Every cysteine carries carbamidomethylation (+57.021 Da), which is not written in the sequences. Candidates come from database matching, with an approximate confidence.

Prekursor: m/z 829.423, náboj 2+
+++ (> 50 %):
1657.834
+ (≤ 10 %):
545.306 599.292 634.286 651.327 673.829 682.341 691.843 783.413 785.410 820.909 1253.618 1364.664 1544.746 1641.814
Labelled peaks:
| m/z | ion |
|---|---|
| 545.306 | y4 |
| 634.286 | b5 |
| 682.341 | y11-H2O++ |
| 783.413 | y6 |
| 820.909 | prec-NH3++ |
| 1253.618 | y10 |
| 1364.664 | y11-NH3 |
| 1544.746 | y12 |
| 1657.834 | prec |
Leading candidate: LYQNDQITHQELR (0.90)
Modifications: none
Molecular formula: C71H112N22O24
Share of listed intensity explained: 89%
Bond coverage: 5 of 12
Order not fixed by the main ion series: Y2-Q3, N4-D5, Q6-I7, T8-H9, Q10-R13

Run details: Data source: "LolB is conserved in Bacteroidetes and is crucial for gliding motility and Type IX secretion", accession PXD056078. This one is from Flavobacterium johnsoniae. Digestion of the proteins employed trypsin. Recorded on timsTOF Pro.